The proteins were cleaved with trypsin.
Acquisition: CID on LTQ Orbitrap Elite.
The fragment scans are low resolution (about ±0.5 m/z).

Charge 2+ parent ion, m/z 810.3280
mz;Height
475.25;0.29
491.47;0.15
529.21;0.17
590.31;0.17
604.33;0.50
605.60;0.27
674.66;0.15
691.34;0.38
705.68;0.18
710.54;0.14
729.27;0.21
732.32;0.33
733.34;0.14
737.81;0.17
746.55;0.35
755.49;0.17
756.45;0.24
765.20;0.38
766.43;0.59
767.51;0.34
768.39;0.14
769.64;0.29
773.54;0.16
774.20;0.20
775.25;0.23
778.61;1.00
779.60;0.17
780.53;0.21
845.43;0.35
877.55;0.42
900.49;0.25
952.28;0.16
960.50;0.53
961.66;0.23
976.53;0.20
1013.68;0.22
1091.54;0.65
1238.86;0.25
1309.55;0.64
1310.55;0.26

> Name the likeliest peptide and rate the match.
YM(+15.99)AM(+15.99)MDLQEGNER (high)

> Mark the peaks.
475.25 = y4 | 604.33 = y5 | 732.32 = y6 | 845.43 = y7 | 960.50 = y8 | 1091.54 = y9 | 1309.55 = y11 | 729.27 = y12++ | 529.21 = b4 | 775.25 = b6 | 733.34 = y6 isotope | 961.66 = y8 isotope | 1310.55 = y11 isotope

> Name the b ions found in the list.
b4 and b6.

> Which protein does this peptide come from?
Malic enzyme (LOC123079139, A0A3B6GW23, Triticum aestivum), residues 179 to 191; it is shared, with other genes numbering 1.

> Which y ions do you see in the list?
y4, y5, y6, y7, y8, y9, y11 and y12.